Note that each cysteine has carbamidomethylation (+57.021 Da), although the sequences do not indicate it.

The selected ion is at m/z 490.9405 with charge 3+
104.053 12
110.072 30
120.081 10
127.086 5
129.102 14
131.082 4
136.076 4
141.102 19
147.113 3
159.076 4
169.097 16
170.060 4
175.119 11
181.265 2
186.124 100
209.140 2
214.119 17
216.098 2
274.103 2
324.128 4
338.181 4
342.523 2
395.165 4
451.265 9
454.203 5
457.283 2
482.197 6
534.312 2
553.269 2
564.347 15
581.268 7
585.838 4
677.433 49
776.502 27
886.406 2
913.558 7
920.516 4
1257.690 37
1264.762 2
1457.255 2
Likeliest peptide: NVSAGEHVLLLYR
Reliability: 99%
Modifications: none | Elemental formula: C66H107N19O19 | Calculated mass: 1469.7991 Da | Precursor error: +0.4 ppm | Explained intensity: 73% | Cleavages seen: 9 of 12 | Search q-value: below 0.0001 | Protein match: Uncharacterized protein (NVIE_012360, A0A060HFU1) | Organism: Nitrososphaera viennensis | Order not shown by the fragments: N1-V2, A4-E6
Peak identities: 110.072 [imm. H] | 131.082 [int(SA-CO)] | 136.076 [imm. Y] | 159.076 [int(SA)] | 175.119 [y1] | 186.124 [a2] | 214.119 [b2] | 216.098 [int(SAG)] | 324.128 [int(GEH)] | 338.181 [y2] | 395.165 [int(AGEH)] | 451.265 [y3] | 457.283 [y7^2] | 564.347 [y4] | 585.838 [y10^2] | 677.433 [y5] | 776.502 [y6] | 913.558 [y7] | 1257.690 [y11]

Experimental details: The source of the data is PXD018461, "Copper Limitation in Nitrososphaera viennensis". Source species: Nitrososphaera viennensis EN76. Recorded for this sample: strain: EN76; material: cells; treatment: copper limitation (TETA chelator); time: 13 days; extract: TRIzol protein extract. Digest: trypsin. Instrument used: Q Exactive Plus. Processing: isotope clusters collapsed and converted to charge 1; other peaks left as measured.